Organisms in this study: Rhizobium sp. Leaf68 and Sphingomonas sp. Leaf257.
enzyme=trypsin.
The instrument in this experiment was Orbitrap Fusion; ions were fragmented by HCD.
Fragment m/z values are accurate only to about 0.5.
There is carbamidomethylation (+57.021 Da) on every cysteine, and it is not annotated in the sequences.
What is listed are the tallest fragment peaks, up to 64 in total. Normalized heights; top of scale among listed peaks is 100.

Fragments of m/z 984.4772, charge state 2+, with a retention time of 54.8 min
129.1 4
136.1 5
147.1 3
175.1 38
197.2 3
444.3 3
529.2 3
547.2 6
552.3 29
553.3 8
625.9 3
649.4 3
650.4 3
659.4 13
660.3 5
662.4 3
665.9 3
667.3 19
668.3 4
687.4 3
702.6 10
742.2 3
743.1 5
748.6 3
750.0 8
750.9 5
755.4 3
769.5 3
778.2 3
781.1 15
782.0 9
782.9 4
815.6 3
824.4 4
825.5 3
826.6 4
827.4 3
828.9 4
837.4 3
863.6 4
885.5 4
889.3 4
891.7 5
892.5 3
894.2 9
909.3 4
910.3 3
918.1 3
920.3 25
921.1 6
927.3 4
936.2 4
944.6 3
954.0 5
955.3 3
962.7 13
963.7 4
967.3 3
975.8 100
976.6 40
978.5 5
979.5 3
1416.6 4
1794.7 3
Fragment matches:
y1: 175.1
y4: 552.3
y5: 667.3
y12++: 702.6
y14++: 781.1
b7: 662.4
b14: 1416.6
y5-H2O: 649.4
y8-NH3: 978.5
b6-H2O: 547.2
b10-H2O: 955.3
y7-H2O or y17++: 920.3
precursor-H2O++: 975.8
immonium Y: 136.1
y4 iso1: 553.3
y5 iso1: 668.3
y8-NH3 iso1: 979.5
Peptide: EGGYGTPVLVGRDDVYDR - 0.99
PTMs: none; Formula: C85H130N24O30; Precursor error: +0.7 ppm; Bonds covered: 6 of 17; Precursor neutral mass: 1966.940 Da